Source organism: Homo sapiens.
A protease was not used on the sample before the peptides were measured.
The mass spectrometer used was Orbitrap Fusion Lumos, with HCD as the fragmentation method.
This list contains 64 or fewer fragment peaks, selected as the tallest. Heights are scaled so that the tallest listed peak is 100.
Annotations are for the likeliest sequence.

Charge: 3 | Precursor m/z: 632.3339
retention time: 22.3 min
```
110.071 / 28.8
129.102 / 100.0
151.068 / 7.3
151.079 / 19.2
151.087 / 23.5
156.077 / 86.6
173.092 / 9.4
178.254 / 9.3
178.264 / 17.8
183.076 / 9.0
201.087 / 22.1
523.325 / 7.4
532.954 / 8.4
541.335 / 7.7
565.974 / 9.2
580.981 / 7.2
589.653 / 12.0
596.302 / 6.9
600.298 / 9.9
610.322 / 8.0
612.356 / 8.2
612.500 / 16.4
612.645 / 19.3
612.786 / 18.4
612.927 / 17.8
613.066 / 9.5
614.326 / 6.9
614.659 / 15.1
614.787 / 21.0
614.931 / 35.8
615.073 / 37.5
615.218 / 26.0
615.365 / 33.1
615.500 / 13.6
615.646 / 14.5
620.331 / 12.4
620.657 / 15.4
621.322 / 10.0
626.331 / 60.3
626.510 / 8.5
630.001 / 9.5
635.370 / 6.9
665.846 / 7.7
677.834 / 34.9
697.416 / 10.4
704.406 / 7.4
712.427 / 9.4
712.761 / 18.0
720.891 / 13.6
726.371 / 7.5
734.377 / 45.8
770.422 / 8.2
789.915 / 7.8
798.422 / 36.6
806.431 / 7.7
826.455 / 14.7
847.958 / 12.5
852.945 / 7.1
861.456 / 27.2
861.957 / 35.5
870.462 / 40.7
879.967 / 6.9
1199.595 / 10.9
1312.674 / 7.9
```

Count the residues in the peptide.
Number of residues: 16.

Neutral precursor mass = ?
Result 1893.980 Da; calc: (m/z − 1.00728) × 3.

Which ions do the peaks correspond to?
156.077: y1
697.416: y6
826.455: y7
596.302: y10^2
677.834: y11^2
798.422: y13^2
847.958: y14^2
201.087: b2
541.335: b5
870.462: b15^2
789.915: y13-NH3^2
183.076: b2-H2O
523.325: b5-H2O
861.456: b15-H2O^2
861.957: b15-NH3^2
173.092: a2
626.331: precursor-H2O^3
110.071: immonium H

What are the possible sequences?
EAVKLYNNHEIRSGKH
How sure: almost certain

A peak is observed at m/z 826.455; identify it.
The peak at m/z 826.455 belongs to y7, i.e. the last 7 residues (EIRSGKH), charge 1+.

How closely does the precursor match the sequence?
The calculated value is m/z 632.3343, and the resulting error is -0.6 ppm.